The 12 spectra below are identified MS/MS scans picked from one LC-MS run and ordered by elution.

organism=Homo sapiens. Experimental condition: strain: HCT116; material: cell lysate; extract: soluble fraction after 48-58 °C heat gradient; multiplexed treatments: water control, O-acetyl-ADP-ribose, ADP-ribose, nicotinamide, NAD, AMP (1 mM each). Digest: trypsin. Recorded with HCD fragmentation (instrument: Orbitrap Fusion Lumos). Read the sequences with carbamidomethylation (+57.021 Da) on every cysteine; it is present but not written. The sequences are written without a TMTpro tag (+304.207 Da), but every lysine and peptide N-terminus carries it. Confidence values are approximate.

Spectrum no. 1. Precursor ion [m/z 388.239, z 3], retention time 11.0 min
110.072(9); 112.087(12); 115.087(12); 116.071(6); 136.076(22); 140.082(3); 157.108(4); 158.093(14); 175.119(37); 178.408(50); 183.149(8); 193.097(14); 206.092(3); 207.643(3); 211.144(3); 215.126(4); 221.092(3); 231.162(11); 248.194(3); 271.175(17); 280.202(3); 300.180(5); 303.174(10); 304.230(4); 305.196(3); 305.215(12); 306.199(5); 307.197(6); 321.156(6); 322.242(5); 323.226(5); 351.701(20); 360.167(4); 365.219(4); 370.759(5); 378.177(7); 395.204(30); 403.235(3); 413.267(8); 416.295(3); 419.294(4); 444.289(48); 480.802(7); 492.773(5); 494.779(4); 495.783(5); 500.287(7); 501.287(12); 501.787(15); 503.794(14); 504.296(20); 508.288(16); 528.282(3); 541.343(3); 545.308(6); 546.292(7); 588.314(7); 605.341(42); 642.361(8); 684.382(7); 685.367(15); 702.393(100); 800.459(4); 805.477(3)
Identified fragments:
y1: 175.119
y3: 395.204
y4: 508.288
y5: 605.341
y5^2: 303.174
y6: 702.393
y6^2: 351.701
b1^2: 231.162
b5^2: 413.267
y1-18: 157.108
y1-17: 158.093
y2-17: 321.156
y3-17: 378.177
y5-17: 588.314
y6-17: 685.367
b2-17: 541.343
b2-17^2: 271.175
internal-PI-28: 183.149
internal-GY-28: 193.097
internal-PI: 211.144
internal-GY: 221.092
internal-PPIG: 365.219
internal-PPIGY: 528.282
imm(R-17): 112.087
imm(Y): 136.076
whole tag: 305.215
Peptide: RPPIGYR
Estimated confidence: 99%
Modifications: only the fixed ones
Theoretical neutral mass: 1161.6943 Da
Matched intensity: 57%
Bond coverage: 6 of 6
Neutral mass: 1161.695 Da

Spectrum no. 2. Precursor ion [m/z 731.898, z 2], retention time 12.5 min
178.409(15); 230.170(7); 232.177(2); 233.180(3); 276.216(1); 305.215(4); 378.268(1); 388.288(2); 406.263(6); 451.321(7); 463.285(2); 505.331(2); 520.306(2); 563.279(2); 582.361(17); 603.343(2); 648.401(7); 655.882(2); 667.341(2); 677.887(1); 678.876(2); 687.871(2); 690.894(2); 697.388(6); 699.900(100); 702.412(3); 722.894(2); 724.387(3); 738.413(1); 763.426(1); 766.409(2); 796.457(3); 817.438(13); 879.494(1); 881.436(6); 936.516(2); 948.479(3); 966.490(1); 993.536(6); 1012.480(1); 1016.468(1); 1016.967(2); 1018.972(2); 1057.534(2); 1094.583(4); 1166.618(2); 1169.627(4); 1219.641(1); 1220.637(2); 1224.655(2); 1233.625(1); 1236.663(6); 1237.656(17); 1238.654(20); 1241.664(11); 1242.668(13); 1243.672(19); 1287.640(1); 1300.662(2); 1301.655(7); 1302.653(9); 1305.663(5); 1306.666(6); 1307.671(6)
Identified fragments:
y1: 451.321
y2: 582.361
y3: 697.388
y4: 796.457
y7: 1057.534
b1: 406.263
b2: 463.285
b3: 520.306
b4: 667.341
b5: 766.409
b6: 881.436
b7: 1012.480
y5-64: 879.494
y6-64: 936.516
y7-64: 993.536
b4-64: 603.343
b5-64: 702.412
b6-64: 817.438
b7-64: 948.479
a1: 378.268
a5: 738.413
parent-64^2: 699.900
parent-18^2: 722.894
whole tag: 305.215
Peptide: TGGM[Oxidation]VDMK
Estimated confidence: 90%
Modifications: oxidation on M4
Theoretical neutral mass: 1461.7817 Da
Matched intensity: 50%
Bond coverage: 7 of 7
Neutral mass: 1461.781 Da

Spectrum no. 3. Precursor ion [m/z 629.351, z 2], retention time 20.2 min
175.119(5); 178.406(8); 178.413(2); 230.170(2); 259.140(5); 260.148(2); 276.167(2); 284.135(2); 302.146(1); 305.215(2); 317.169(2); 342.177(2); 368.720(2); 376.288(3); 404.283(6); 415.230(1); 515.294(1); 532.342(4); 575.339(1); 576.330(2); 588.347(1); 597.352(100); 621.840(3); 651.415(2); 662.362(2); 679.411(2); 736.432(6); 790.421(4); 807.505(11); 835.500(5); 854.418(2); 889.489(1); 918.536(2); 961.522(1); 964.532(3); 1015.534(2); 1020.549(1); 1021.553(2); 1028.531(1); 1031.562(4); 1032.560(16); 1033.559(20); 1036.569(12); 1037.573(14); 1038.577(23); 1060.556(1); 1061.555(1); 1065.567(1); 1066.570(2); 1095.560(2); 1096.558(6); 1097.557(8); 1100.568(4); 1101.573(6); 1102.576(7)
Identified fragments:
y1: 175.119
y2: 276.167
y7: 854.418
b1: 404.283
b2: 532.342
b3: 679.411
b4: 736.432
b5: 835.500
y2-17: 259.140
y5-64: 515.294
y6-64: 662.362
y7-64: 790.421
b6-64: 918.536
b6-18: 964.532
b7-18: 1065.567
a1: 376.288
a3: 651.415
a5: 807.505
parent-64^2: 597.352
whole tag: 305.215
b7-18 iso1: 1066.570
Peptide: VQFGVM[Oxidation]TR
Estimated confidence: 90%
Modifications: oxidation on M6
Theoretical neutral mass: 1256.6872 Da
Matched intensity: 51%
Bond coverage: 7 of 7
Neutral mass: 1256.687 Da

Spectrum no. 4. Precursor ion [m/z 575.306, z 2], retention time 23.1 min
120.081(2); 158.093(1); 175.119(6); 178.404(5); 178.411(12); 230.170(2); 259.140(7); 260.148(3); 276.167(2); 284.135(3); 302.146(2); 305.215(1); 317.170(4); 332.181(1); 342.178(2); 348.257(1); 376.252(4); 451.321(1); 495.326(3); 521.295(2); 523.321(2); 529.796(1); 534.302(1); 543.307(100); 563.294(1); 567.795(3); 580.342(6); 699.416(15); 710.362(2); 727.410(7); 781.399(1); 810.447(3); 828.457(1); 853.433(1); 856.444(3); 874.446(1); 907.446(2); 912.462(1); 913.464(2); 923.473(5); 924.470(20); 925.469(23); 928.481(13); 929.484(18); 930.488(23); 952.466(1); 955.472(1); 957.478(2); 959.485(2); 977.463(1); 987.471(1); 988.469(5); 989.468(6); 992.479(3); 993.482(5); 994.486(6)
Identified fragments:
y1: 175.119
y2: 276.167
b1: 376.252
b2: 523.321
b3: 580.342
b4: 727.410
b5: 874.446
y1-17: 158.093
y2-17: 259.140
y5-64: 563.294
y6-64: 710.362
b5-64: 810.447
b6-18: 957.478
a1: 348.257
a2: 495.326
a4: 699.416
parent-64^2: 543.307
imm(F): 120.081
whole tag: 305.215
Peptide: AFGFM[Oxidation]TR
Estimated confidence: 90%
Modifications: oxidation on M5
Theoretical neutral mass: 1148.5973 Da
Matched intensity: 47%
Bond coverage: 6 of 6
Neutral mass: 1148.597 Da

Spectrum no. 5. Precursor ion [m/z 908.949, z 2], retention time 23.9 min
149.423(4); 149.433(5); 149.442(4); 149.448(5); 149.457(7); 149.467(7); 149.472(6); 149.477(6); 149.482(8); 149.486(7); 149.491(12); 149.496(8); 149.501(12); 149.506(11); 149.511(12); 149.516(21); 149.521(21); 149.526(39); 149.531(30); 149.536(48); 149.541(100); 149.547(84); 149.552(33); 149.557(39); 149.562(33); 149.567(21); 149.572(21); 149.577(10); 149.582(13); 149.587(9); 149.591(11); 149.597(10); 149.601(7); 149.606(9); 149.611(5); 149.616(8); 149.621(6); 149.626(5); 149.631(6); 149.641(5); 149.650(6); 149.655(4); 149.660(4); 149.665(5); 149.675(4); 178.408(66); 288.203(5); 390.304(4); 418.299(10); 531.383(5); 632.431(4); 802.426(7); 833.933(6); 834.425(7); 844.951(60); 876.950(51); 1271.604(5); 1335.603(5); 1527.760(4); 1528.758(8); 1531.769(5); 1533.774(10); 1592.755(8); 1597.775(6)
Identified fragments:
y2: 288.203
b1: 418.299
b2: 531.383
b3: 632.431
b8: 1271.604
y11-64: 1335.603
a1: 390.304
parent-64^2: 876.950
Peptide: ILTCM[Oxidation]QGM[Oxidation]EEIR
Estimated confidence: 90%
Modifications: oxidation on M5 and oxidation on M8
Theoretical neutral mass: 1815.8854 Da
Matched intensity: 9%
Bond coverage: 5 of 11
Neutral mass: 1815.883 Da

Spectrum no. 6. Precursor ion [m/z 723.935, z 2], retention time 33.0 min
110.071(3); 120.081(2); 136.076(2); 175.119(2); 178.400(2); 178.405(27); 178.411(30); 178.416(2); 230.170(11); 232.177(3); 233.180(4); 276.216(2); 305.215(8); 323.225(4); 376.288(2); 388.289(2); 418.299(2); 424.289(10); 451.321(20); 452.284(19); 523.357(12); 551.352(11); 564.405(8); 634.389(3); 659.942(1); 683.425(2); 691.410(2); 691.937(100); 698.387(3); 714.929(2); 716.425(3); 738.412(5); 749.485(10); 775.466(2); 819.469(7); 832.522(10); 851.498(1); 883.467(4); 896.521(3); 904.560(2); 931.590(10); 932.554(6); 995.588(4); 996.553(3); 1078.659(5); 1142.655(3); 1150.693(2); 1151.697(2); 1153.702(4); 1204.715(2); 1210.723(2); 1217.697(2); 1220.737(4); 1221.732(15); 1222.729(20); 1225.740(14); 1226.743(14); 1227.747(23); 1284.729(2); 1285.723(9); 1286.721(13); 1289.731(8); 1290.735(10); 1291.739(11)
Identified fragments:
y1: 451.321
y2: 564.405
y4: 749.485
y5: 896.521
y6: 995.588
b1: 452.284
b2: 551.352
b3: 698.387
b5: 883.467
b6: 996.553
y5-64: 832.522
y6-64: 931.590
b3-64: 634.389
b4-64: 691.410
b5-64: 819.469
b6-64: 932.554
a1: 424.289
a2: 523.357
parent-64^2: 691.937
parent-18^2: 714.929
imm(F): 120.081
whole tag: 305.215
Peptide: FVM[Oxidation]GQLK
Estimated confidence: 99%
Modifications: oxidation on M3
Theoretical neutral mass: 1445.8562 Da
Matched intensity: 48%
Bond coverage: 5 of 6
Neutral mass: 1445.855 Da

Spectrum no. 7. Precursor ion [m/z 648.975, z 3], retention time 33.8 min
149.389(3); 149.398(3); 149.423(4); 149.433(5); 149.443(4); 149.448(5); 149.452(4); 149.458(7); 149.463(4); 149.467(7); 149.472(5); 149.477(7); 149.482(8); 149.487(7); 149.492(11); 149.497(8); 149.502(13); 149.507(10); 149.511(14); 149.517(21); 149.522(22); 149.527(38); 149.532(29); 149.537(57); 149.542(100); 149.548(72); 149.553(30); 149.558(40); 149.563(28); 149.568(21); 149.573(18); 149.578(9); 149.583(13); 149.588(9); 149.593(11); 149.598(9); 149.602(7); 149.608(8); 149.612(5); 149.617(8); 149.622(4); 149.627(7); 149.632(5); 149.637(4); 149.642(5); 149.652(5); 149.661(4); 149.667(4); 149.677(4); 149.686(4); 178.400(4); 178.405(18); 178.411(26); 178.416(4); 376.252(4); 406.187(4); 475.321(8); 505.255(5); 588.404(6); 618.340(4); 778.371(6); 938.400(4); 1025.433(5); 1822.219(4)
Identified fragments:
y3: 406.187
y4: 505.255
y5: 618.340
y6: 778.371
y7: 938.400
y8: 1025.433
b1: 376.252
b2: 475.321
b3: 588.404
Peptide: AVLDGCSCCLVCAR
Estimated confidence: 90%
Modifications: only the fixed ones
Theoretical neutral mass: 1943.9010 Da
Matched intensity: 6%
Bond coverage: 9 of 13
Neutral mass: 1943.903 Da

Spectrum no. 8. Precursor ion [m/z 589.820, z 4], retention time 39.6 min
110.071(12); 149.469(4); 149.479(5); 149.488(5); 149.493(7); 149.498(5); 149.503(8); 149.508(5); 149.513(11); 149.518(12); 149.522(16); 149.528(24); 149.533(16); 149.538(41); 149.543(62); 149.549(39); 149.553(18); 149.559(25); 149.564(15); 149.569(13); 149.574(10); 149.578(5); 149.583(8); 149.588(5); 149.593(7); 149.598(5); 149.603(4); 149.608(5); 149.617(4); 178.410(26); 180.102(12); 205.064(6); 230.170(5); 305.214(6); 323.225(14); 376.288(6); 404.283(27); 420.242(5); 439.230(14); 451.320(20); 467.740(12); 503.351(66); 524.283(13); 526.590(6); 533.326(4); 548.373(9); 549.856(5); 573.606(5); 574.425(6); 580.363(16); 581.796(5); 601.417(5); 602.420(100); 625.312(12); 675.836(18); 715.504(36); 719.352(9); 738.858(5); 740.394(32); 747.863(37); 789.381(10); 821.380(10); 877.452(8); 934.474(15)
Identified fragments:
y1: 451.320
y2: 580.363
y3: 740.394
y4: 877.452
y4^2: 439.230
y5: 934.474
y5^2: 467.740
y6^2: 524.283
y7^2: 581.796
y8^2: 625.312
y9^2: 675.836
y10^2: 719.352
y11^2: 747.863
y12^2: 821.380
b1: 404.283
b2: 503.351
b3: 602.420
b4: 715.504
y11-18^2: 738.858
y12-64^2: 789.381
a1: 376.288
a3: 574.425
internal-M[Oxidation]G: 205.064
imm(H): 110.071
whole tag: 305.214
Peptide: VVVLM[Oxidation]GSTSDLGHCEK
Estimated confidence: 99%
Modifications: oxidation on M5
Theoretical neutral mass: 2355.2423 Da
Matched intensity: 51%
Bond coverage: 15 of 15
Neutral mass: 2355.251 Da

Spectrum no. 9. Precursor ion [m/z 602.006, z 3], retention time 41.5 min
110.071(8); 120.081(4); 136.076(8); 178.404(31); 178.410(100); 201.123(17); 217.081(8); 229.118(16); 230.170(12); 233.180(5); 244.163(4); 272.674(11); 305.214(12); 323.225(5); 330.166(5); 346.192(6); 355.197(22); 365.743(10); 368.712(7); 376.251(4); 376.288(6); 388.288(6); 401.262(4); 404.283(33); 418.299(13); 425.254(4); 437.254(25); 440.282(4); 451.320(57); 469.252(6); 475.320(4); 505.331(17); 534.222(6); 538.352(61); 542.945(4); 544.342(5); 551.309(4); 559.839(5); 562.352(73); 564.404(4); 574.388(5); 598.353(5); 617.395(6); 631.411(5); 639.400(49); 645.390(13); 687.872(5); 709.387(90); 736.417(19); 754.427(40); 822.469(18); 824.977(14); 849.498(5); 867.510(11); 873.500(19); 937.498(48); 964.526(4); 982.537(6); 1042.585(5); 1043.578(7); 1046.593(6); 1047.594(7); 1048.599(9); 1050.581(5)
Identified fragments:
y1: 451.320
y2: 538.352
y3: 639.400
y4: 754.427
y5: 867.510
y6: 982.537
b1: 404.283
b2: 505.331
b3: 562.352
b4: 709.387
b5: 822.469
b6: 937.498
b7: 1050.581
y4-18: 736.417
y4-18^2: 368.712
y5-18: 849.498
y5-18^2: 425.254
y6-18: 964.526
b3-18: 544.342
b4-64: 645.390
b6-64: 873.500
a1: 376.288
internal-ID-28: 201.123
internal-DT: 217.081
internal-ID: 229.118
internal-LDT: 330.166
whole tag: 305.214
Peptide: VTGM[Oxidation]IDLDTSK
Estimated confidence: 99%
Modifications: oxidation on M4
Theoretical neutral mass: 1802.9945 Da
Matched intensity: 62%
Bond coverage: 10 of 10
Neutral mass: 1802.996 Da

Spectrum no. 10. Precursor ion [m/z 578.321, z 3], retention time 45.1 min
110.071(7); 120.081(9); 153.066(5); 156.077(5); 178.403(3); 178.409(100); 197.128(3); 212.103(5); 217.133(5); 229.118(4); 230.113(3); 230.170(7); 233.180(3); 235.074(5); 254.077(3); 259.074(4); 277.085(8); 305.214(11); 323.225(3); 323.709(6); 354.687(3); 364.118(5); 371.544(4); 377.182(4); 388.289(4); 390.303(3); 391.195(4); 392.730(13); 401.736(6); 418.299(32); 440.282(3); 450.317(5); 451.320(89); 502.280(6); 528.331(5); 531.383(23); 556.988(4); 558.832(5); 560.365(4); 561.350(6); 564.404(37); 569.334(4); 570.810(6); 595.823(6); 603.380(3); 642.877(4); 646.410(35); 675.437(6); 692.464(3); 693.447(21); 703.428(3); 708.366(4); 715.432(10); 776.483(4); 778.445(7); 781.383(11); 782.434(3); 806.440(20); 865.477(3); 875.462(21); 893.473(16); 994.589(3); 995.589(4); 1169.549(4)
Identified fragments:
y1: 451.320
y2: 564.404
y3: 693.447
b1: 418.299
b2: 531.383
b3: 646.410
b4: 806.440
b5: 893.473
b7: 1169.549
y3-18: 675.437
y4-64: 776.483
b5-18: 875.462
a1: 390.303
a4: 778.445
a5: 865.477
parent-64^3: 556.988
internal-LD: 229.118
internal-SM[Oxidation]: 235.074
internal-M[Oxidation]E-18: 259.074
internal-M[Oxidation]E: 277.085
internal-SM[Oxidation]E: 364.118
whole tag: 305.214
Peptide: LLDCSM[Oxidation]EIK
Estimated confidence: 99%
Modifications: oxidation on M6
Theoretical neutral mass: 1731.9396 Da
Matched intensity: 54%
Bond coverage: 8 of 8
Neutral mass: 1731.941 Da

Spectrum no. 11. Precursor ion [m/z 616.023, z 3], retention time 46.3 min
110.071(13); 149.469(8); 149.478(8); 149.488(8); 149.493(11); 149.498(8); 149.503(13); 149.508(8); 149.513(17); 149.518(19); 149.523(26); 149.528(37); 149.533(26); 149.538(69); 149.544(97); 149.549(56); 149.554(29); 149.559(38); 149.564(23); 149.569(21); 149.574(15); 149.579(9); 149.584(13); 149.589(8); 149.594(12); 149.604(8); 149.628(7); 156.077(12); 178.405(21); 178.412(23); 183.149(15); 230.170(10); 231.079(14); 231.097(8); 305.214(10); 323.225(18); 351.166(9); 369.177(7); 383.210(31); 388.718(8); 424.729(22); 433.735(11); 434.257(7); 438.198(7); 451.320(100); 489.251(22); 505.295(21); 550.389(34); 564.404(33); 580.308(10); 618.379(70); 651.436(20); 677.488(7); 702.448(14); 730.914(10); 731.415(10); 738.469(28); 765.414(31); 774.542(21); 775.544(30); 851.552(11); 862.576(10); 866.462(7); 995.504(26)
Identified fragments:
y1: 451.320
y2: 550.389
y3: 651.436
y4: 738.469
y5: 851.552
b1: 434.257
b2: 505.295
b3: 618.379
b4: 765.414
b5: 866.462
b6: 995.504
whole tag: 305.214
Peptide: EALM[Oxidation]TELSTVK
Estimated confidence: 99%
Modifications: oxidation on M4
Theoretical neutral mass: 1845.0414 Da
Matched intensity: 27%
Bond coverage: 10 of 10
Neutral mass: 1845.047 Da

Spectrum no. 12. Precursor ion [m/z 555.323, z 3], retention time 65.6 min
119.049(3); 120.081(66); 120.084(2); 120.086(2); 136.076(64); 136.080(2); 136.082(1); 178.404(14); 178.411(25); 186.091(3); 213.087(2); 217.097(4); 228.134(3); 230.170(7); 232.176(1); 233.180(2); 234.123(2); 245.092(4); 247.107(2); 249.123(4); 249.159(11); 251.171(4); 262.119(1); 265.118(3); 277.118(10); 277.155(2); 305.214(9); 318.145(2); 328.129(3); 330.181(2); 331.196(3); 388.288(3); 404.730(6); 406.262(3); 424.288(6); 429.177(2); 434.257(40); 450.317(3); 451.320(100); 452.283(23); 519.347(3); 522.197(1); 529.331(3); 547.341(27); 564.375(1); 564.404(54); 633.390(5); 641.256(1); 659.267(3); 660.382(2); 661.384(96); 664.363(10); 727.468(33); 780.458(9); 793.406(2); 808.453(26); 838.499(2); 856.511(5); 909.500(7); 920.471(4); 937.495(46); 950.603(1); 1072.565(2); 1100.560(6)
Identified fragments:
y1: 451.320
y2: 564.404
y3: 727.468
y4: 856.511
b1: 434.257
b2: 547.341
b3: 661.384
b4: 808.453
b5: 937.495
b6: 1100.560
y4-18: 838.499
b2-18: 529.331
b5-17: 920.471
a1: 406.262
a2: 519.347
a3: 633.390
a4: 780.458
a5: 909.500
a6: 1072.565
internal-IN: 228.134
internal-NF-28: 234.123
internal-FE-28: 249.123
internal-YL-28: 249.159
internal-NF: 262.119
internal-FE: 277.118
internal-YL: 277.155
imm(F): 120.081
imm(Y): 136.076
whole tag: 305.214
Peptide: EINFEYLK
Estimated confidence: 99%
Modifications: only the fixed ones
Theoretical neutral mass: 1662.9478 Da
Matched intensity: 80%
Bond coverage: 7 of 7
Neutral mass: 1662.947 Da